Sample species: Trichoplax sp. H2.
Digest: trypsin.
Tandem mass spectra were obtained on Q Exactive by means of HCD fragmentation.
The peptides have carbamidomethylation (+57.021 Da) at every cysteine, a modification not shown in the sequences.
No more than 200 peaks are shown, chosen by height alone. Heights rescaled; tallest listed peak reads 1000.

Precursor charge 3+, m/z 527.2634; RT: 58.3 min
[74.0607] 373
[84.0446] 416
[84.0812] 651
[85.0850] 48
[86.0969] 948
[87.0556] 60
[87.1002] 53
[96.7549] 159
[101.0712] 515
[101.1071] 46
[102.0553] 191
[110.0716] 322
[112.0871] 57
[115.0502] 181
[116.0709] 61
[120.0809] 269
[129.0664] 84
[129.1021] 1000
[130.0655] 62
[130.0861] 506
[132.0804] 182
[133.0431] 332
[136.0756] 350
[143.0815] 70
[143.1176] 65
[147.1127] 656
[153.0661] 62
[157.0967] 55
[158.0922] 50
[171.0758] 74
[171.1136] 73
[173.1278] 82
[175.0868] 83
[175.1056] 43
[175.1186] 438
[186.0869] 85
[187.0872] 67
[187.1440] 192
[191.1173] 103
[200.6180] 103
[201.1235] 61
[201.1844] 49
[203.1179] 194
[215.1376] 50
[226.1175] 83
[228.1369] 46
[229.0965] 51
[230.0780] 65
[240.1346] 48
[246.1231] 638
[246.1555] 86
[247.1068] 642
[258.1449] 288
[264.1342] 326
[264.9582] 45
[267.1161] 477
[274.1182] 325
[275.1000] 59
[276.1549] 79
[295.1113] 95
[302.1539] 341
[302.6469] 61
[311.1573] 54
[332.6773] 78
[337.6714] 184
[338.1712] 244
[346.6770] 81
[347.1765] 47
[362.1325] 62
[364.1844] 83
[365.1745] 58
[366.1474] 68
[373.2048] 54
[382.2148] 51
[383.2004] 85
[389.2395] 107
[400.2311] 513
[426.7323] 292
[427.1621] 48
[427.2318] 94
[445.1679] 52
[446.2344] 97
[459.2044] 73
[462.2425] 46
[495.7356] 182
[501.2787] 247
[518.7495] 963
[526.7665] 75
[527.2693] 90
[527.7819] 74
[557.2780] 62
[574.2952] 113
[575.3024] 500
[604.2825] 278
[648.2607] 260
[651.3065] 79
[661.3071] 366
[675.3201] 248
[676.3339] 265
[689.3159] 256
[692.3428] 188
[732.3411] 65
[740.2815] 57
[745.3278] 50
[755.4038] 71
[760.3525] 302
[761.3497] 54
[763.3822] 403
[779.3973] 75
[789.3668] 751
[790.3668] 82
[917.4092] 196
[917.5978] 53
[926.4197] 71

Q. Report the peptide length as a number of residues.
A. Its length is 15 residues.

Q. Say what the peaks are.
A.
175.12: y1+
400.23: y3+
200.62: y3++
501.28: y4+
661.31: y5+
732.34: y6+
789.37: y7+
186.09: b2+
311.16: b6++
692.34: b7+
346.68: b7++
383.20: y3-NH3+
604.28: b6-NH3+
302.15: b6-H2O++
302.65: b6-NH3++
675.32: b7-NH3+
337.67: b7-H2O++
101.07: a1+
158.09: a2+
74.06: imm(T)
84.04: imm(Q-NH3)
86.10: imm(L/I)
87.06: imm(N)
110.07: imm(H)
112.09: imm(R-NH3)
133.04: imm(C(cam))
87.10: imm(L/I) iso1
347.18: b7++ iso1
790.37: y7+ iso1

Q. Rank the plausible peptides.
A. QGAHINAVGACTPQR - 99%

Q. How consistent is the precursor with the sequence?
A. The error is -0.1 ppm, given a calculated m/z of 527.2634.